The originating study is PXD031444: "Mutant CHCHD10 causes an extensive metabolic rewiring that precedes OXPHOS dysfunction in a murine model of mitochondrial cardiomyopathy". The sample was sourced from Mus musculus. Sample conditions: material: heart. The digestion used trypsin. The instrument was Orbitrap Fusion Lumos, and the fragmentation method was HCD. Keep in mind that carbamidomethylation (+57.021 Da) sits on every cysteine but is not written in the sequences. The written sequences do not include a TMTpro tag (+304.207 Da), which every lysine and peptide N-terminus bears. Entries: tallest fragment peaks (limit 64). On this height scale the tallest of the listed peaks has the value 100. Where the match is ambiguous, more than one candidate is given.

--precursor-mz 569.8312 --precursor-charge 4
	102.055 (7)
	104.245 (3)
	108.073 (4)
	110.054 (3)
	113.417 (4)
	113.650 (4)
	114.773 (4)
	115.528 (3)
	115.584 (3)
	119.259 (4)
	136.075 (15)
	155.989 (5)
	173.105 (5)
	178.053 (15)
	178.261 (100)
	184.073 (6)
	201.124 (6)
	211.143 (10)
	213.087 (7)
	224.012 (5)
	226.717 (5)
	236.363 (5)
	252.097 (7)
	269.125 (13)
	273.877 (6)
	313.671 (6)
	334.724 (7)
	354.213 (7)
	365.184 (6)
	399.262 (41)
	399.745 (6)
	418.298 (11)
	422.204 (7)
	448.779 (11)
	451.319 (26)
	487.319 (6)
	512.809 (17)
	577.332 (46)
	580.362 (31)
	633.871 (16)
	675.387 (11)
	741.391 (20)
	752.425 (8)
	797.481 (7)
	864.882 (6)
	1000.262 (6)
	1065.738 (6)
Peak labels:
| m/z | ion |
|---|---|
| 102.06 | imm(E) |
| 334.72 | b(3)(2+) |
| 418.30 | b(1) |
| 448.78 | b(5)(2+) |
| 451.32 | y(1) |
| 512.81 | b(6)(2+) |
| 577.33 | b(7)(2+) |
| 580.36 | y(2) |
| 633.87 | b(8)(2+) |
| 675.39 | b(9)-18(2+) |
| 797.48 | b(4) |
Candidate sequences:
#1 LLHEVQELTTEVEK - 0.99
Modifications: only the fixed ones | Precursor mass error: +1.6 ppm | Matched intensity: 34% | Bonds covered: 9 of 13 | Taxon: Mus musculus | Observed mass: 2275.296 Da | Residues whose order the peaks leave open: L2-H3, T9-V12